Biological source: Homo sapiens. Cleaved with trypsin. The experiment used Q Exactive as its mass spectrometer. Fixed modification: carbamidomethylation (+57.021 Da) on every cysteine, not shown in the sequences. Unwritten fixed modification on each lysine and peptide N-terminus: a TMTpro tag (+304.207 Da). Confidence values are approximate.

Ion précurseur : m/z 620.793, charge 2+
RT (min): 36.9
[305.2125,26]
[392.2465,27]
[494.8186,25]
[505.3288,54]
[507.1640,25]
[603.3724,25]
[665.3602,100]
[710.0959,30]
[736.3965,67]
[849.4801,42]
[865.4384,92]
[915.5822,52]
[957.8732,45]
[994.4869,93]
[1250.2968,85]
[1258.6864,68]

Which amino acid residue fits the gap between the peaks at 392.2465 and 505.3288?
The match is leucine or isoleucine (L/I): gap 113.0823, residue mass 113.0841.

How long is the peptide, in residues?
Its length is 8 residues.

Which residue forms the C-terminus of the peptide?
N (asparagine).

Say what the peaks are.
392.2465 -> b1 +S, 505.3288 -> b2 +L, 665.3602 -> b3 +C, 736.3965 -> b4 +A, 865.4384 -> b5 +E, 994.4869 -> b6 +E, 305.2125 -> intact tag

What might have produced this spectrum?
SLCAEENN (0.99)

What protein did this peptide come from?
Centromere protein P (CENPP, Q6IPU0), residues 281 to 288.

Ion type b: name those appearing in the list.
b1, b2, b3, b4, b5 and b6.

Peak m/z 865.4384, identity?
m/z 865.4384 is labelled b5, which refers to the first 5 residues (SLCAE), charge 1+.